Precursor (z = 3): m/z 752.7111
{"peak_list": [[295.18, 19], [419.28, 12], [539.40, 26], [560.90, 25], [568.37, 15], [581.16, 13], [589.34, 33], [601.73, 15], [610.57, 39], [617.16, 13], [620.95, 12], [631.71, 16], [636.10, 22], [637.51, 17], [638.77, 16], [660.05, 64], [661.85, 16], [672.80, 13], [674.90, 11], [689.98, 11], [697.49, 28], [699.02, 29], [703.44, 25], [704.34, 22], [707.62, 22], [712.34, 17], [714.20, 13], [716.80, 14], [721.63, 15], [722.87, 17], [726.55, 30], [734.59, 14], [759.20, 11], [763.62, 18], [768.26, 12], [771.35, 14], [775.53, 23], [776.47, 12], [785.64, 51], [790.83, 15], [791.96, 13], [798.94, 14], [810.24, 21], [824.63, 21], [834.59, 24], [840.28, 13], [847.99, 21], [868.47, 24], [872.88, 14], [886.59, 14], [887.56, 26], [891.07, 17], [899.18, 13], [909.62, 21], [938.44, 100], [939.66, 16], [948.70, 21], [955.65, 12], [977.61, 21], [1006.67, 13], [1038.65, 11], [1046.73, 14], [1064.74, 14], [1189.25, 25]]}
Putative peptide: KHDLAVVLTNQVYADPDSDR (fairly high, 90%)
Share of listed intensity explained: 26%
Bonds covered: 6 of 19
Protein match: DNA repair and recombination protein RadB (radB, A0A6C0UUY7)
Neutral mass: 2255.111 Da
Order not shown by the fragments: H2-T9, N10-Q11, Y13-A14, P16-R20
Fragment annotation: y8 at 938.44 | b12^2+ at 660.05 | b11^2+ at 610.57 | y5 at 589.34 | b15^2+ at 834.59 | y6 at 704.34 | b9 at 977.61 | y5^2+ at 295.18 | y19^2+ at 1064.74

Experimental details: Source species: Haloferax volcanii. Sample details: material: cytoplasmic extract, nickel affinity eluate; extract: His6-tag co-affinity isolation, tryptic digest. Digestion protease: trypsin. Fragmentation: CID; instrument: LTQ Orbitrap Velos. Fragment masses are of low resolution, good to about 0.5 m/z.